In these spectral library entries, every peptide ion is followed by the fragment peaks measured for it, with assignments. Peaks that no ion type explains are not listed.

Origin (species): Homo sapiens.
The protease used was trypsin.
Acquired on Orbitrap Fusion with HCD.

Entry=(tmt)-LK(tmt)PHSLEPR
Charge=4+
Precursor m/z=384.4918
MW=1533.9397
(158.092 5) [y1-NH3]
(173.128 17) [int(SL-CO)]
(175.118 20) [y1]
(201.123 3) [int(SL)]
(207.124 4) [int(PH-CO)]
(230.170 35) [whole tag]
(235.119 3) [int(PH)]
(255.144 15) [y2-NH3]
(272.171 63) [y2]
(312.211 8) [b4+++]
(315.260 6) [a1]
(341.223 4) [b5+++]
(343.253 11) [b1]
(350.759 100) [b2++]
(379.989 17) [prec-H2O++++]
(380.239 11) [prec-NH3++++]
(399.285 19) [b3++]
(401.213 10) [y3]
(455.319 3) [int(K(tmt)P)]
(467.814 15) [b4++]
(502.324 4) [b5-H2O++]
(511.332 5) [b5++]
(514.298 10) [y4]
(583.315 3) [y5-H2O]
(601.329 18) [y5]
(738.388 4) [y6]
$$$$
Posterior probability: 99%

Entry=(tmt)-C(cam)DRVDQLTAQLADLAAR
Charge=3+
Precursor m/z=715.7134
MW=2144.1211
(158.092 13) [y1-NH3]
(175.119 50) [y1]
(229.126 12) [y2-NH3]
(230.170 46) [whole tag]
(300.156 12) [y6-NH3++]
(331.168 14) [b3++]
(430.277 72) [y4]
(438.214 100) [b5++]
(545.299 13) [y5]
(609.309 18) [b8++]
(616.339 18) [y6]
(644.305 21) [b3-NH3]
(644.829 13) [b9++]
(708.857 34) [b10++]
(729.424 22) [y7]
(765.398 25) [b11++]
(857.480 15) [y8]
(858.426 61) [b13++]
(928.524 23) [y9]
(986.458 18) [b6-NH3]
(1029.569 24) [y10]
(1270.707 30) [y12]
$$$$
Posterior probability: 99%

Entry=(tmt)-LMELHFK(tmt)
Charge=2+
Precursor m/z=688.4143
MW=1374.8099
(120.080 25) [Imm-F]
(230.170 100) [whole tag]
(315.259 20) [a1]
(343.253 27) [b1]
(376.274 36) [y1]
(474.294 12) [b2]
(523.343 26) [y2]
(575.342 9) [a3]
(603.336 32) [b3]
(660.401 25) [y3]
(716.422 20) [b4]
(773.480 9) [y4]
(853.478 15) [b5]
(902.532 5) [y5]
(1033.562 10) [y6]
$$$$
Posterior probability: 99%